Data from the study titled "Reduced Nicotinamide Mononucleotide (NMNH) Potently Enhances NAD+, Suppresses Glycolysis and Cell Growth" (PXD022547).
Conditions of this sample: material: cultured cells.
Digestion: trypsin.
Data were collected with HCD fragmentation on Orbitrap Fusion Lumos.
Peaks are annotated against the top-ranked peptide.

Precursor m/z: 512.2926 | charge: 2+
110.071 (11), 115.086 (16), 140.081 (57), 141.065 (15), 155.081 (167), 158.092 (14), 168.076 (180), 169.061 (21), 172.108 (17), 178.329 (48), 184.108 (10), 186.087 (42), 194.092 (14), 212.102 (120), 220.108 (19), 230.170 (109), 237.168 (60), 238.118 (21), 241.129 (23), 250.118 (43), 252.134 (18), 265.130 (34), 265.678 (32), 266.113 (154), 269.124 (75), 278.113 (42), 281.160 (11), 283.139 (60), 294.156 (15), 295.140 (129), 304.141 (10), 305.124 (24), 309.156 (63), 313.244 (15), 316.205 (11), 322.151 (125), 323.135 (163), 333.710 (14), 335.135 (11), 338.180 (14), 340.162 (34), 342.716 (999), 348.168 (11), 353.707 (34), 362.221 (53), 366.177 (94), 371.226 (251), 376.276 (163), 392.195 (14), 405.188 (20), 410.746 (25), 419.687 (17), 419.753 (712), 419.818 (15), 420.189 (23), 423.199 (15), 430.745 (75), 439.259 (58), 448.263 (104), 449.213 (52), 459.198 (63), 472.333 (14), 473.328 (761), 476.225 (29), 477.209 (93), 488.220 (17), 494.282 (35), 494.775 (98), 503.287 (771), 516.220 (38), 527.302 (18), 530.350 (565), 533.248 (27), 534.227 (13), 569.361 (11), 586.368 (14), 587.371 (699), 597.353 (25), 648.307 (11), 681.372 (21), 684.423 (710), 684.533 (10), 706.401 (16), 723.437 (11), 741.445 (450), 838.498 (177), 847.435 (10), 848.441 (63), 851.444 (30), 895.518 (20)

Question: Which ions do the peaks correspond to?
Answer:
155.081 int(GP)
158.092 a2
168.076 b2-H2O
169.061 b2-NH3
186.087 b2
212.102 int(GPG)
230.170 tag ion
252.134 int(PGP)
265.130 b3-H2O
266.113 b3-NH3
269.124 int(GPGG)
283.139 b3
309.156 int(GPGP)
322.151 b4-H2O
323.135 b4-NH3
340.162 b4
342.716 y5^2+
366.177 int(PGPGG)
371.226 y6^2+
376.276 y1
419.753 y7^2+
420.189 b5-NH3
448.263 y8^2+
473.328 y2
476.225 b6-H2O
477.209 b6-NH3
503.287 precursor-H2O^2+
530.350 y3
533.248 b7-H2O
534.227 b7-NH3
569.361 y4-H2O
587.371 y4
648.307 b8
684.423 y5
741.445 y6
838.498 y7
895.518 y8

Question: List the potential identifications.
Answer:
- QGPGPGGPK(tmt), probability 99%

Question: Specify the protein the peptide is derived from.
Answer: Splicing factor, proline- and glutamine-rich (SFPQ, P23246), residues 200 to 208.

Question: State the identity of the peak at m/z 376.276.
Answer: The peak at m/z 376.276 is the ion y1, which here means the last residue (K), charge 1+.